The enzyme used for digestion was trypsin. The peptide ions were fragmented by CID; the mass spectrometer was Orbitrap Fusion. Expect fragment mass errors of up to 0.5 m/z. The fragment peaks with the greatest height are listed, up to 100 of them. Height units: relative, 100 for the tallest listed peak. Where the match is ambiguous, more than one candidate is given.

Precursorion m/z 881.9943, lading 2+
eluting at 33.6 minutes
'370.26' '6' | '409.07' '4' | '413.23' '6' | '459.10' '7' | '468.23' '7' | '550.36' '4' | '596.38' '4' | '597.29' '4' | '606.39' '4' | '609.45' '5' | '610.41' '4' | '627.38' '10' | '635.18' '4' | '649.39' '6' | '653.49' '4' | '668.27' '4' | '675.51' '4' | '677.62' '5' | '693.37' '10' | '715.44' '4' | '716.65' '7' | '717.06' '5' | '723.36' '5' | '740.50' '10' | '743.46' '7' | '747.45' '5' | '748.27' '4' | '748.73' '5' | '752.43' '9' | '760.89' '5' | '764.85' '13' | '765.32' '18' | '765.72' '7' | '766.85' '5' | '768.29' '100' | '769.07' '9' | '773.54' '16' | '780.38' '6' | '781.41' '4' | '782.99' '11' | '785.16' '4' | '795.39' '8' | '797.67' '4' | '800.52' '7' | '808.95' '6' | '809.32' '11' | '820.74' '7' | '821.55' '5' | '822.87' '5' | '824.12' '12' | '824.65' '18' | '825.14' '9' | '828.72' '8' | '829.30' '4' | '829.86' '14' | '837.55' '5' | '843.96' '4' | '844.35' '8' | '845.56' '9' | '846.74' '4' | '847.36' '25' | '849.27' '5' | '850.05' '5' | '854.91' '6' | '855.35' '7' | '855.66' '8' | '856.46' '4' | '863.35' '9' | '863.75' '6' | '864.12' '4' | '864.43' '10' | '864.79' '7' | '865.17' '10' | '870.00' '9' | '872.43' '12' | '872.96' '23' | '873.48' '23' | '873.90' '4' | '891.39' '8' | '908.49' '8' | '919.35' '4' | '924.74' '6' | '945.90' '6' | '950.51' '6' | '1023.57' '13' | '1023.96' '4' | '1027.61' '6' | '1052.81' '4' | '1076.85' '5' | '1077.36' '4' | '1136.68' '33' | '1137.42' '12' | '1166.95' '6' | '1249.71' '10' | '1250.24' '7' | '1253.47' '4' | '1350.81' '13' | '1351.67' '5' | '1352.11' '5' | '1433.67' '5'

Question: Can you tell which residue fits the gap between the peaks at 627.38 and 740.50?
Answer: The spacing comes out at 113.12. That corresponds to leucine or isoleucine (L/I), residue mass 113.08.

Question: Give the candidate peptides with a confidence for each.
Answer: AKNVTILDQSPHQLAK
Conf.: secure, 99%
Not ruled out: none

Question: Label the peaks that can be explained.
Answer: b(4) (413.23), y(5) (596.38), b(6)-H2O (609.45), b(6) (627.38), y(6)-H2O (675.51), y(6) (693.37), b(7) (740.50), b(14)^2+ or y(14)-H2O^2+ (773.54), y(7) (780.38), b(8)-H2O (837.55), b(8) (855.66), parent-H2O^2+ (872.96), y(8) (908.49), y(9) (1023.57), y(10) (1136.68), y(11) (1249.71), y(12) (1350.81), y(12) M+1 (1351.67)

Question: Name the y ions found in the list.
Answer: y5, y6, y7, y8, y9, y10, y11 and y12.